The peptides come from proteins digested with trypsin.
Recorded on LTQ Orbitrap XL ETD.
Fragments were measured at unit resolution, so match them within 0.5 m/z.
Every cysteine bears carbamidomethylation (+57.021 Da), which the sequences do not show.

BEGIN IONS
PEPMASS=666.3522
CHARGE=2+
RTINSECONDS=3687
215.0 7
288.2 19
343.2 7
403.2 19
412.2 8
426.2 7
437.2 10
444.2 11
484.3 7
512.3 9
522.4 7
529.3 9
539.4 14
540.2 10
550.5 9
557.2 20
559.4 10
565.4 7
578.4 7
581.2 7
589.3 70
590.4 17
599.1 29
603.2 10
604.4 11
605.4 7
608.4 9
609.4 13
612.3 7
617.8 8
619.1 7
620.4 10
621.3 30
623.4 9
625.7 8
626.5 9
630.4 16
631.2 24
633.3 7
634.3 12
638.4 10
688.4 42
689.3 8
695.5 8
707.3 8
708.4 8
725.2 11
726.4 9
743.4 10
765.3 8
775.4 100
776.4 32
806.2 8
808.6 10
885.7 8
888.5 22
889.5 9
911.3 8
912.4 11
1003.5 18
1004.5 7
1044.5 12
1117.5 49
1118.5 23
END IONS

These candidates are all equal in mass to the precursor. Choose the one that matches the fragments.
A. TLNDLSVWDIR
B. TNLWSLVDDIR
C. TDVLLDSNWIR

Candidate A, TLNDLSVWDIR.

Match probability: 0.99
Annotation: 215.0 b(2), 288.2 y(2), 403.2 y(3), 426.2 b(4)-18, 444.2 b(4), 529.3 a(5), 557.2 b(5), 559.4 y(9)^2, 589.3 y(4), 590.4 y(4)+i, 688.4 y(5), 689.3 y(5)+i, 743.4 b(7), 775.4 y(6), 776.4 y(6)+i, 888.5 y(7), 889.5 y(7)+i, 912.4 b(8)-17, 1003.5 y(8), 1004.5 y(8)+i, 1044.5 b(9), 1117.5 y(9), 1118.5 y(9)+i